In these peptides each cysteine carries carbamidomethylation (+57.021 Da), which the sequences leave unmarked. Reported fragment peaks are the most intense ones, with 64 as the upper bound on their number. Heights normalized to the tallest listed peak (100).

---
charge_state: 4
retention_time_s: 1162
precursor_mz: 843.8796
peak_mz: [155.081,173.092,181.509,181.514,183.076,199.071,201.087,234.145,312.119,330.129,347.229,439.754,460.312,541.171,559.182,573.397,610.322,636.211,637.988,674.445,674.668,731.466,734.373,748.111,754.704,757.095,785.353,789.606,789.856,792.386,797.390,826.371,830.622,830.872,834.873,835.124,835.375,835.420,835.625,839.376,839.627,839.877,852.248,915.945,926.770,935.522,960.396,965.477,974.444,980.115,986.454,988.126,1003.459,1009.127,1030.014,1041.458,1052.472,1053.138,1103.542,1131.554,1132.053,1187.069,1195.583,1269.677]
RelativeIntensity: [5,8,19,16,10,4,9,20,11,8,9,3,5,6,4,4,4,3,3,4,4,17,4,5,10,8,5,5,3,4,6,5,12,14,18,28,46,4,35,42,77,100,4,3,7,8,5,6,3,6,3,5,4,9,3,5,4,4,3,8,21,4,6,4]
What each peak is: 839.877: precursor-NH3++++ isotope, 839.627: precursor-NH3++++, 839.376: precursor-H2O++++, 1132.053: y23-NH3++, 234.145: y2, 731.466: y7, 312.119: b3-H2O, 183.076: b2-H2O, 347.229: y3, 201.087: b2, 1131.554: y23-H2O++, 935.522: y9, 330.129: b3, 173.092: a2, 1195.583: y24-H2O++, 965.477: y20-H2O++, 460.312: y4, 610.322: y13-H2O++, 573.397: y5, 852.248: b7, 559.182: b5-H2O, 674.445: y6, 1103.542: y22-NH3++, 915.945: y19-H2O++, 439.754: y8++
Best match: EAESCDCLQGFQVCHSLGGGTGSGM[Oxidation]GTLLISK
Certainty: 0.90
Other possibilities: none in contention
Mods: oxidation on M25 | Calculated monoisotopic mass: 3371.4890 Da | Precursor mass error: +0.1 ppm | Intensity explained: 54% | Bonds covered: 11 of 31 | Precursor neutral mass: 3371.489 Da | Residues the ladder does not order: E1-A2, S4-C7, L8-S23, S31-K32

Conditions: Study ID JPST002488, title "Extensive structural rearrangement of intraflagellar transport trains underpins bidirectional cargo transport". The biological material was derived from Chlamydomonas reinhardtii. Experimental condition: strain: CC-4422 (dhc1b-3, mt+); genotype: dhc1b-3 temperature-sensitive dynein-2 heavy chain mutant; material: cilia; treatment: 34 °C for 10 hours, in situ DSSO cross-linking; medium: Tris-acetate-phosphate (TAP); extract: DSSO cross-linked peptides, size exclusion chromatography fraction; fraction: SEC A4. The sample was digested using trypsin. Measured on Orbitrap Eclipse.